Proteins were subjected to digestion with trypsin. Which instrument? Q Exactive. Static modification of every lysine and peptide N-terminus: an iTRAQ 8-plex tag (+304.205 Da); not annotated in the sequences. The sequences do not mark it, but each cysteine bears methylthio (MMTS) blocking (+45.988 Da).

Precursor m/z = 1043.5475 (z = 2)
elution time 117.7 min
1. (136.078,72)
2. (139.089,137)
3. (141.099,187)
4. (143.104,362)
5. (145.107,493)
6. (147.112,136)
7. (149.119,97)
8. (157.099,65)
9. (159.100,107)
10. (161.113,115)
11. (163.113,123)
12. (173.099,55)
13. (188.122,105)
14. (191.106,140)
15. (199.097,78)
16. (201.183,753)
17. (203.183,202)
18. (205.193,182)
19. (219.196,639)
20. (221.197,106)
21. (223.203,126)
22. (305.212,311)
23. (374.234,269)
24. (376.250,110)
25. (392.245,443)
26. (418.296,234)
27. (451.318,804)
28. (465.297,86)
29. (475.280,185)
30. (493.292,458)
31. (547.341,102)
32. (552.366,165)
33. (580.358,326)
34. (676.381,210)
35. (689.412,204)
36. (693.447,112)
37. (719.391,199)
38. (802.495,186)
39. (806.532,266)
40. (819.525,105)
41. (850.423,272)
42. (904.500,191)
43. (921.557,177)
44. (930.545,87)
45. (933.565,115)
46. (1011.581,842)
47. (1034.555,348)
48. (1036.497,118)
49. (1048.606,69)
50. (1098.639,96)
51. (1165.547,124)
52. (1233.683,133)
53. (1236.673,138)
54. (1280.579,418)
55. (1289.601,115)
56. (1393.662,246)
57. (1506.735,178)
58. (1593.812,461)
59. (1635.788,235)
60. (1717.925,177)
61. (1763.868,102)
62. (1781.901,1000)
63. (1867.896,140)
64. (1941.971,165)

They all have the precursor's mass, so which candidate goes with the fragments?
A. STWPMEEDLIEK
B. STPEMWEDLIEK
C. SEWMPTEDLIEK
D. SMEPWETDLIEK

B. b and y ions matched in the spectrum: 14 for A, 17 for B, 12 for C and 11 for D.

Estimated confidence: 99%
Fragment annotation: intact tag = 305.212; b1 = 392.245; y1 = 451.318; a2 = 465.297; b2-18 = 475.280; b2 = 493.292; y2 = 580.358; y3 = 693.447; b4 = 719.391; y4 = 806.532; b5 = 850.423; y5 = 921.557; prec-18(2+) = 1034.555; b6 = 1036.497; b7 = 1165.547; y7 = 1236.673; b8 = 1280.579; b9 = 1393.662; b10 = 1506.735; y10 = 1593.812; b11 = 1635.788